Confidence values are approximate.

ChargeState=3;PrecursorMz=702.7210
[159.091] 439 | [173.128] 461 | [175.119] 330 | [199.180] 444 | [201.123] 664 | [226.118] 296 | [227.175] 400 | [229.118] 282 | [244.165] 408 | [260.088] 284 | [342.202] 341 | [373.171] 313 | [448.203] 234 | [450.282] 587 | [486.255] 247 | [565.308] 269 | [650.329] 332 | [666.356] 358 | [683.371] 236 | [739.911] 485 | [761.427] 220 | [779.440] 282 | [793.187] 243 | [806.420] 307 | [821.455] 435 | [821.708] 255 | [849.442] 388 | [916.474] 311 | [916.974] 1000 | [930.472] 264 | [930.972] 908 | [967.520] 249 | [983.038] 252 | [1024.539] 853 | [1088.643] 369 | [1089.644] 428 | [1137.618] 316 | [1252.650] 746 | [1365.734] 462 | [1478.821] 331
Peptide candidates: {"AASGDLIIIDLGSTLTN(+0.98)FKR": "99%"}
Molecular formula: C93H156N24O31 | Calculated mass: 2105.1368 Da | Error: +2.1 ppm | Bonds covered: 11 of 19 | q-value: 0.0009 | Precursor neutral mass: 2105.141 Da | Stretches of unproven order: A1-I7, S13-T14, F18-K19
Identified fragments: {"175.119": "y1", "260.088": "int(SGD)", "342.202": "int(DLI)", "373.171": "int(SGDL)", "450.282": "y3", "565.308": "y4", "666.356": "y5", "683.371": "y12++", "739.911": "y13++", "761.427": "y6-H2O", "779.440": "y6", "967.520": "y8", "1024.539": "y9", "1137.618": "y10", "1252.650": "y11", "1365.734": "y12", "1478.821": "y13"}

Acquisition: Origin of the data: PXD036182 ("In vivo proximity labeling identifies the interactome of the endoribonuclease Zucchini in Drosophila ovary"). This one is from Drosophila melanogaster. Experimental condition: material: ovary; genotype: transgenic Zucchini-TurboID; treatment: bait: Zucchini-TurboID; extract: streptavidin-enriched biotinylated peptides. Digestion was done with trypsin. Instrument: Orbitrap Eclipse, HCD.